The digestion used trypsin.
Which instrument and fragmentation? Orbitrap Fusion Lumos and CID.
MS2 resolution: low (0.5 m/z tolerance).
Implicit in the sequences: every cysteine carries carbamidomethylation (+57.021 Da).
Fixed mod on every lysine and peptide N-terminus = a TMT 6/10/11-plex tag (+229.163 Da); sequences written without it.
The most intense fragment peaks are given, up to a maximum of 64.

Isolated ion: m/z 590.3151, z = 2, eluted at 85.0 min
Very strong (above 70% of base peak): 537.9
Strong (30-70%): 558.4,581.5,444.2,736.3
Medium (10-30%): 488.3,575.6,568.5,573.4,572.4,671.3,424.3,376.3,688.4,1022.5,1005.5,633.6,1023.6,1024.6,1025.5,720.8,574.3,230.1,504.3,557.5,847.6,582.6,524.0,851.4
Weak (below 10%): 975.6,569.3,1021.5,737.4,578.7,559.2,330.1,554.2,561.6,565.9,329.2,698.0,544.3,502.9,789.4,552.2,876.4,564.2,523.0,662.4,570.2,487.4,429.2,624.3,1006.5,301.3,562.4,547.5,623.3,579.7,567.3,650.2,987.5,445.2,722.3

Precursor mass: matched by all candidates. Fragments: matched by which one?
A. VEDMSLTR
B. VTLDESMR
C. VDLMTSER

C

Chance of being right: 99%
Peak labels:
623.3,y5
736.3,y6
851.4,y7
329.2,b1
444.2,b2
688.4,b4
789.4,b5
876.4,b6
1005.5,b7
987.5,b7-H2O
301.3,a1
581.5,precursor-H2O 2+
445.2,b2 13C
737.4,y6 13C
1006.5,b7 13C